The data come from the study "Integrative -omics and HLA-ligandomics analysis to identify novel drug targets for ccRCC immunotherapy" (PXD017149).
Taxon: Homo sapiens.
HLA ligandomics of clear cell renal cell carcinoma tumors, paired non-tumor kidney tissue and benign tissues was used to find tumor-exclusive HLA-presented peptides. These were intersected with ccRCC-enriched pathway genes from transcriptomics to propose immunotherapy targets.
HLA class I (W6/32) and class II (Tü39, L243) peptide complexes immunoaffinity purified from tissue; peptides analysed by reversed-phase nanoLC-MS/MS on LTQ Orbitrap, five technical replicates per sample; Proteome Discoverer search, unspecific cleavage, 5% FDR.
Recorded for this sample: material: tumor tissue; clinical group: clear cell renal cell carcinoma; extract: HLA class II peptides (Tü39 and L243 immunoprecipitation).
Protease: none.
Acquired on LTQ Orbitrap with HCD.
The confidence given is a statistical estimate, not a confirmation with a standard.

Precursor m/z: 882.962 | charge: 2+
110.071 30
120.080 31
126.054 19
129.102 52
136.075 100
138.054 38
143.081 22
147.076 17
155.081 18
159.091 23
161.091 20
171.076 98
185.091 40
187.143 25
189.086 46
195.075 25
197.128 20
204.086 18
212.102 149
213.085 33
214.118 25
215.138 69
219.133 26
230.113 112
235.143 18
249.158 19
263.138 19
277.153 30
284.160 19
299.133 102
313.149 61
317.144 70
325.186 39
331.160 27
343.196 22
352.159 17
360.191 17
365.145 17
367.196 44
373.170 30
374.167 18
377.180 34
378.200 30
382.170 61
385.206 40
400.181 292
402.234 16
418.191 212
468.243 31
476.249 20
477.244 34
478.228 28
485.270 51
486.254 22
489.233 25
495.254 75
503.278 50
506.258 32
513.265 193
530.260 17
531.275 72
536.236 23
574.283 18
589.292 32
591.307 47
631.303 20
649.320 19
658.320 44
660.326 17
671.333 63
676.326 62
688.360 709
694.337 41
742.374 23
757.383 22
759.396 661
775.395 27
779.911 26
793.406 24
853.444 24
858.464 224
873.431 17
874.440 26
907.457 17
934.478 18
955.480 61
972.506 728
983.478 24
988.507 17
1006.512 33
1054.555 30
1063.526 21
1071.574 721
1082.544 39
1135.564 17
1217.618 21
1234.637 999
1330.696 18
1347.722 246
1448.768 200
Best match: STQTLYVNVAPRDTTV
ID confidence: very strong
Mods: none
Bonds covered: 12 of 15
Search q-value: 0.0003
Observed mass: 1763.909 Da
Peaks accounted for: 136.08 imm. Y | 161.09 a(2) | 171.08 b(2)-H2O | 187.14 int TL-CO | 189.09 b(2) | 197.13 int TL-H2O | 212.10 int TQ-H2O | 214.12 int VN | 215.14 int TL | 219.13 y(2) | 230.11 int TQ | 235.14 int YV-CO | 249.16 int LY-CO | 263.14 int YV | 277.15 int LY | 299.13 b(3)-H2O | 313.15 int TQT-H2O | 317.14 b(3) | 325.19 int QTL-H2O | 331.16 int TQT | 343.20 int QTL | 360.19 int TLY-H2O | 377.18 int YVN | 378.20 int TLY | 400.18 b(4)-H2O | 418.19 b(4) | 476.25 int YVNV | 503.28 a(5) | 506.26 int QTLY | 513.27 b(5)-H2O | 531.28 b(5) | 574.28 y(5)-NH3 | 591.31 y(5) | 671.33 y(6)-NH3 | 676.33 b(6)-H2O | 688.36 y(6) | 694.34 b(6) | 742.37 y(7)-NH3 | 759.40 y(7) | 775.40 b(7)-H2O | 779.91 y(14)-H2O++ | 793.41 b(7) | 858.46 y(8) | 874.44 parent-NH3++ | 955.48 y(9)-NH3 | 972.51 y(9) | 988.51 b(9)-H2O | 1006.51 b(9) | 1054.56 y(10)-NH3 | 1071.57 y(10) | 1217.62 y(11)-NH3 | 1234.64 y(11) | 1330.70 b(12) | 1347.72 y(12) | 1448.77 y(13)